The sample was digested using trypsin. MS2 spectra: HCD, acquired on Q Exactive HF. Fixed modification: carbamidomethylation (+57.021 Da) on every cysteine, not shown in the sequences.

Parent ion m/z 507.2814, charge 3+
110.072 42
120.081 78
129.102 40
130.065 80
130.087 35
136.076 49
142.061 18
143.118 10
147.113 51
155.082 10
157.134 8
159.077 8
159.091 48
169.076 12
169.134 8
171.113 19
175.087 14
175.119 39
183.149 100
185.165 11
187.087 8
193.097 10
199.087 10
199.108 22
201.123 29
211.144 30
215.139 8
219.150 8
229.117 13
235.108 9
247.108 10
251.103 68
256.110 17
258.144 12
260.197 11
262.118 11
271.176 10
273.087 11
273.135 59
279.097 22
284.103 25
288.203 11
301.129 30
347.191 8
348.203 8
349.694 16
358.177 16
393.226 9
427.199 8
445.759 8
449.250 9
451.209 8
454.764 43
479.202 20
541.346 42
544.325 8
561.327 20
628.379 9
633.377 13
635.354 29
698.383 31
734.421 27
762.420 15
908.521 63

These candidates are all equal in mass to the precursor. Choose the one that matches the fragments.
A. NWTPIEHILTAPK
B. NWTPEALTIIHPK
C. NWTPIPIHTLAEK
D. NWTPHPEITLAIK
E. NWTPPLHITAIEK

Option C: NWTPIPIHTLAEK. Matched b and y fragment ions: 4 for A, 2 for B, 8 for C, 3 for D and 3 for E.

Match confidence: 0.99
Fragment annotation:
110.07 immonium H
129.10 y1-H2O+
130.09 y1-NH3+
147.11 y1+
159.09 immonium W
258.14 y2-H2O+
273.14 a2+
284.10 b2-NH3+
301.13 b2+
347.19 y3+
348.20 int(PIH)
349.69 y6++
445.76 y8-H2O++
449.25 int(PIHT)
454.76 y8++
561.33 y5+
698.38 y6+
908.52 y8+